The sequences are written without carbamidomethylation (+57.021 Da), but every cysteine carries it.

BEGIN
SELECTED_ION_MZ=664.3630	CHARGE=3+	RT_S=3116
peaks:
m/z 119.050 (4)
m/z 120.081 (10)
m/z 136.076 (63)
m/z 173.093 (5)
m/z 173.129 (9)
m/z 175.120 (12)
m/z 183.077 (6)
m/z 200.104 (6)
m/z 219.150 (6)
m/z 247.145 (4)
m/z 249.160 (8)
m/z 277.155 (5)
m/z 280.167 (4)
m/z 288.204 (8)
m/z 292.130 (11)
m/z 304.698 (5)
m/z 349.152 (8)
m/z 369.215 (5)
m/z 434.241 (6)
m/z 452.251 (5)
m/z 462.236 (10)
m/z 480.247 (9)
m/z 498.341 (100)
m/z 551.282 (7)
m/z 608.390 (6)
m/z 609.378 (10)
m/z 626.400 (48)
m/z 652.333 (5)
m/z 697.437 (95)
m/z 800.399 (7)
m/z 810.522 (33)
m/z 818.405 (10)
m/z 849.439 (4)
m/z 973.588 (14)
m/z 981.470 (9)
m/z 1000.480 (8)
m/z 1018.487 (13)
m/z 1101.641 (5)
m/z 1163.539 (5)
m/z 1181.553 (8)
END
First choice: EAPSLATGYGAYLAQPLLR (prob. 90%)
Elemental formula: C91H143N23O27; Calculated mass: 1990.0524 Da; Matched intensity: 83%; Bond coverage: 8 of 18; Protein match: Proteasome subunit beta type-4 (PSMB4, P28070); Location: 178-196; Observed mass: 1990.067 Da
Identified fragments: 136.076 immonium Y, 173.093 a2, 175.120 y1, 183.077 b2-H2O, 200.104 internal-AQ, 249.160 internal-YL-CO, 277.155 internal-YL, 288.204 y2, 292.130 internal-YGA, 349.152 internal-GYGA, 369.215 internal-APSL, 480.247 b5-H2O, 498.341 y4, 551.282 b6-H2O, 609.378 y5-NH3, 626.400 y5, 652.333 b7-H2O, 697.437 y6, 810.522 y7, 973.588 y8, 1000.480 b11-H2O, 1018.487 b11, 1101.641 y10, 1163.539 b12-H2O, 1181.553 b12

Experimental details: The sample derives from Homo sapiens. How were the ions fragmented? By HCD.